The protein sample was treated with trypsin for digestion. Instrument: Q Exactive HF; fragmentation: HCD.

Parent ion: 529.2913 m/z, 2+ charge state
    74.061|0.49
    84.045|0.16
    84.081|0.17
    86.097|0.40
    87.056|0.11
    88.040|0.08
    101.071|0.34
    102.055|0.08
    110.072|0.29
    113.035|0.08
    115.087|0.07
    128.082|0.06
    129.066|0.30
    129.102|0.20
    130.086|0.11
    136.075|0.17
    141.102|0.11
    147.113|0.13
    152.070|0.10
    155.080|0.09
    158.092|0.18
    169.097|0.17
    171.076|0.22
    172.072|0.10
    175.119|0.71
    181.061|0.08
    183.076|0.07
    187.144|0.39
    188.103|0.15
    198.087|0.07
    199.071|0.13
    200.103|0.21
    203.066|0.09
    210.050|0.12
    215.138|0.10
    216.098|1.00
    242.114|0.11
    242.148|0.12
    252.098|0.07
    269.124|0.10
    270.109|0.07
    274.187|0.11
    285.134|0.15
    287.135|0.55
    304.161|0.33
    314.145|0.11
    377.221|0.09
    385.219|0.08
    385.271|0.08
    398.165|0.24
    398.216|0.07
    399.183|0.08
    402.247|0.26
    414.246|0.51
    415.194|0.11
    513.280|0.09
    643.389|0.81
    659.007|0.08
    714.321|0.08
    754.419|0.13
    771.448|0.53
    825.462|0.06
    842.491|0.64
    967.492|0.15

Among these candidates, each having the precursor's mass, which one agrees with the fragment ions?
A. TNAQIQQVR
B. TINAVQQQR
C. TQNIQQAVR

Selected: A, TNAQIQQVR. Count the b and y ions that match: 9 for A, 2 for B and 2 for C.

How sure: very strong
What each peak is: 216.098 (b2), 643.389 (y5), 175.119 (y1), 842.491 (y7), 287.135 (b3), 771.448 (y6), 74.061 (a1), 86.097 (immonium L/I), 101.071 (immonium Q), 402.247 (y3), 398.165 (b4-NH3), 200.103 (internal-AQ), 158.092 (y1-NH3), 84.045 (immonium Q-NH3), 188.103 (a2), 754.419 (y6-NH3), 199.071 (b2-NH3), 242.148 (internal-QI), 314.145 (internal-NAQ), 274.187 (y2), 87.056 (immonium N), 415.194 (b4), 269.124 (b3-H2O), 513.280 (y4-NH3), 385.219 (y3-NH3), 270.109 (b3-NH3), 198.087 (b2-H2O), 825.462 (y7-NH3)